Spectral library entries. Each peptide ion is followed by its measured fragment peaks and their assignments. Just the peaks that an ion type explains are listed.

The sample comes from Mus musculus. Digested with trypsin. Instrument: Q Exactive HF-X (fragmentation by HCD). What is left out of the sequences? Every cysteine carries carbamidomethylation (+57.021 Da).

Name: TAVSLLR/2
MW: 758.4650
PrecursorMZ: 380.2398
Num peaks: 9
112.087 31 imm R-17
145.097 184 a2
158.093 124 y1-17
173.092 134 b2
175.119 999 y1
271.177 57 y2-17
288.203 420 y2
488.320 153 y4
587.388 186 y5
Confidence in the match: 90%

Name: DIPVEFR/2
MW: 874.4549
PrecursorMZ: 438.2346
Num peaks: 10
102.056 85 imm E
120.081 848 imm F
175.119 281 y1
201.124 999 a2
229.119 83 b2
322.188 199 y2
324.179 825 y5^2+
451.231 395 y3
550.299 312 y4
647.351 749 y5
Confidence in the match: 98%

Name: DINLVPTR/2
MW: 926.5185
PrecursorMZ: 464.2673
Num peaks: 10
175.119 292 y1
201.124 999 a2
228.134 105 y4-17^2+
229.119 232 b2
343.161 270 b3
356.192 88 y3-17
373.220 556 y3
472.289 386 y4
585.371 215 y5
699.416 649 y6
Confidence in the match: 99%